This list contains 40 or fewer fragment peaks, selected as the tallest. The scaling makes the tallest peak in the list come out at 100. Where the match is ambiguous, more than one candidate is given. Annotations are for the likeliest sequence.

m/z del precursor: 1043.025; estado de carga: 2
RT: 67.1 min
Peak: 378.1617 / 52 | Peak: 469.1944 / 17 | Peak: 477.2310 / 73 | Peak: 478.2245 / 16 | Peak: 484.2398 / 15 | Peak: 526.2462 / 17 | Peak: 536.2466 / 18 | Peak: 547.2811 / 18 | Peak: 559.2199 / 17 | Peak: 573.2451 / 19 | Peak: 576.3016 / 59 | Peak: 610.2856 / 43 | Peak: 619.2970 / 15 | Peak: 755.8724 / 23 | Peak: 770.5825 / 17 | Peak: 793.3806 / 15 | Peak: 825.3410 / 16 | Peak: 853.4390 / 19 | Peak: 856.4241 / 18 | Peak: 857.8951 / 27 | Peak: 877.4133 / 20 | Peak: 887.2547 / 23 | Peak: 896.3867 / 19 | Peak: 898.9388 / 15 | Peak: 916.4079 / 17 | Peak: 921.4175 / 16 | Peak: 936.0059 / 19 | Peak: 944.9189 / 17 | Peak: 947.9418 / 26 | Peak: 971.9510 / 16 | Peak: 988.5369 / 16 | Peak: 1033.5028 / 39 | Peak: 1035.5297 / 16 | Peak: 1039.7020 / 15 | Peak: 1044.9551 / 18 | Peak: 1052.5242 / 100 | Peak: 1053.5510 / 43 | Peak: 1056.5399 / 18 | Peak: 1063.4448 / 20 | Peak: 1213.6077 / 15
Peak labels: 610.2856 = y5; 856.4241 = y7; 1052.5242 = y9; 378.1617 = b3; 477.2310 = b4; 576.3016 = b5; 1033.5028 = b9; 988.5369 = y9-CH4SO; 1035.5297 = y9-NH3
ID: DVYVVTDQIPVFVTM[+15.9949]SQK
Probability correct: 90%
Modified residues: oxidation on M15; Formula: C94H149N21O30S; Theoretical neutral mass: 2084.0500 Da; Matched intensity: 42%; Cleavages seen: 6 of 17; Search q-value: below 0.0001; Residues the ladder does not order: D1-Y3, T6-I9, P10-V11, F12-V13, T14-K18

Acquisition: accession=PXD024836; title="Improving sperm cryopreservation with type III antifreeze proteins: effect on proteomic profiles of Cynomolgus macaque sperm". The sample: organism: Macaca fascicularis; material: sperm. Proteins were proteolysed with trypsin. Acquisition was done on timsTOF Pro.